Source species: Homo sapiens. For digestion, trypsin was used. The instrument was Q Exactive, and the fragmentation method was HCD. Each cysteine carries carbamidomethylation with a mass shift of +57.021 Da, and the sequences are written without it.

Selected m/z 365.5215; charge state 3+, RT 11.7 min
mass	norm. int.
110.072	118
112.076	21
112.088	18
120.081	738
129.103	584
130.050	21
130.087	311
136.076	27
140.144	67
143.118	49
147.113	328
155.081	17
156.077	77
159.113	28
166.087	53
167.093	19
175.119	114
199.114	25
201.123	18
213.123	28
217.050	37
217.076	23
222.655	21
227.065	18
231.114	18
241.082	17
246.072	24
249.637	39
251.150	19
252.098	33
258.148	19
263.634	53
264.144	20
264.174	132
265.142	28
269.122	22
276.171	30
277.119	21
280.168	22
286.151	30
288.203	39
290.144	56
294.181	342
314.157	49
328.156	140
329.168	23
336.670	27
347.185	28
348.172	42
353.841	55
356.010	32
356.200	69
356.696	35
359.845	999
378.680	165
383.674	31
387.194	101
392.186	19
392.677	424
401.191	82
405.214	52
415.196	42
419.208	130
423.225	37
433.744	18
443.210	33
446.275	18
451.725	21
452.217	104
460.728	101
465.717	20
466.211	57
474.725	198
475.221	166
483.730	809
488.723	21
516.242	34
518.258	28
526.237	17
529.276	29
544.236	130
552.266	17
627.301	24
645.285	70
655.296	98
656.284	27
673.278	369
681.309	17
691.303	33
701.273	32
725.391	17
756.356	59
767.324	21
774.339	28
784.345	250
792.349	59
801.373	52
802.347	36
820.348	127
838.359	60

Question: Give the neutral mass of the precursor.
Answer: First m/z − 1.00728, then × 3: 1093.543 Da.

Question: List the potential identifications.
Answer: KEREEEFK
Assignment confidence: 99%

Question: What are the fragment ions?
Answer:
112.088 → Imm-R-NH3
120.081 → Imm-F
129.103 → y1-H2O
130.087 → y1-NH3
147.113 → y1
199.114 → b3-NH3(2+)
258.148 → b2
263.634 → b4-NH3(2+)
276.171 → y2-H2O
277.119 → int(EF)
286.151 → int(ER)
294.181 → y2
328.156 → b5-NH3(2+)
336.670 → b5(2+)
359.845 → parent-NH3(3+)
392.186 → b6-H2O(2+)
392.677 → b6-NH3(2+)
401.191 → b6(2+)
405.214 → y3-H2O
415.196 → int(ERE)
419.208 → y6(2+)
423.225 → y3
465.717 → b7-H2O(2+)
466.211 → b7-NH3(2+)
474.725 → b7(2+)
475.221 → y7-NH3(2+)
483.730 → y7(2+)
544.236 → int(EREE)
552.266 → y4
681.309 → y5
784.345 → b6-NH3
801.373 → b6

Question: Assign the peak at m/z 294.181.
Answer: The ion at m/z 294.181 is y2, corresponding to the last 2 residues (FK), charge 1+.

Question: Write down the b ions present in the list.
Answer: b2, b5, b6 and b7.